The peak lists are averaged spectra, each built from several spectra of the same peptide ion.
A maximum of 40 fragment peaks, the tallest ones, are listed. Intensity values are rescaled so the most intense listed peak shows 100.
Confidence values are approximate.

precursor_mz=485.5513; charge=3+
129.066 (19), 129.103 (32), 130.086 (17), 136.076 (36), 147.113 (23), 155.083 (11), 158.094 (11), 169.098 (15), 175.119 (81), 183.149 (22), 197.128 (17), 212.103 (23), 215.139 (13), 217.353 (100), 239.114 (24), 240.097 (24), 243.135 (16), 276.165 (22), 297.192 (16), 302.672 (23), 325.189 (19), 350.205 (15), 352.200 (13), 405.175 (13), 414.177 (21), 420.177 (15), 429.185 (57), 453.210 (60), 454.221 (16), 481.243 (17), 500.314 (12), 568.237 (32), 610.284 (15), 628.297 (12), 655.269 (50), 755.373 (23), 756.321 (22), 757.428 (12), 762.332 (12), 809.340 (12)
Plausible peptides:
1) QQIEEATSDYDR: very strong
Mods: none
Chemical formula: C59H91N17O26
Calculated mass: 1453.6321 Da
Protein: Chaperonin GroEL (groEL, P0A6F5)
Position in protein: 351-362
Ion assignments: 136.08: immonium Y | 158.09: y1-NH3 | 175.12: y1 | 215.14: internal-IE-CO | 239.11: b2-H2O | 240.10: b2-NH3 | 243.14: internal-IE | 352.20: b3-H2O | 405.18: y7-H2O++ | 414.18: y7++ | 453.21: y3 | 454.22: y3 M+1 | 481.24: b4-H2O | 568.24: y4 | 610.28: b5-H2O | 628.30: b5 | 655.27: y5 | 756.32: y6 | 809.34: y7-H2O

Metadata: Organism: Escherichia coli. The technique used to fragment the peptides was HCD.